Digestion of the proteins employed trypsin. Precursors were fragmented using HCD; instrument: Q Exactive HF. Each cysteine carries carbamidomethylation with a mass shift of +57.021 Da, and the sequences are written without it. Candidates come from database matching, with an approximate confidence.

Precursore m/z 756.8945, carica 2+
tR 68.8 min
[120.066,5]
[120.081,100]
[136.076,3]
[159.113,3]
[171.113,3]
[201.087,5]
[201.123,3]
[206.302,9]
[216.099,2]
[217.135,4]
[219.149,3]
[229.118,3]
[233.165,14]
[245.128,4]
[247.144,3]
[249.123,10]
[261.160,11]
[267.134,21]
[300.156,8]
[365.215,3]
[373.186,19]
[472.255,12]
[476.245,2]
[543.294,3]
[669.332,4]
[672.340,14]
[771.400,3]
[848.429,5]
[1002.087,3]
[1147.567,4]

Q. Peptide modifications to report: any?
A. No reportable modification.

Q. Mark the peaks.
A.
y1 +T 120.066
y2 +F 267.134
b2 +FL 261.160
b4 +SQ 476.245
b7 +PFQ 848.429
b10 +VAE 1147.567
y2-H2O 249.123
a2 233.165
VA internal 171.113
AE internal 201.087
LS internal 201.123
SQ internal 216.099
PF-CO internal 217.135
VF-CO internal 219.149
EV internal 229.118
PF internal 245.128
VF internal 247.144
VAE internal 300.156
QPF internal 373.186
PFQV internal 472.255
PFQVA internal 543.294
PFQVAE internal 672.340
imm(F) 120.081

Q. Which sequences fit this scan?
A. FLSQPFQVAEVFT (prob. 99%)

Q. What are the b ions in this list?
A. b2, b4, b7 and b10.

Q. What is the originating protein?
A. ATP synthase F(1) complex subunit beta, mitochondrial (ATP5F1B, P06576), residues 463 to 475.

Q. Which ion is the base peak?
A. mz=120.081; ion=imm(F); description=the immonium ion of phenylalanine

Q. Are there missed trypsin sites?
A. No.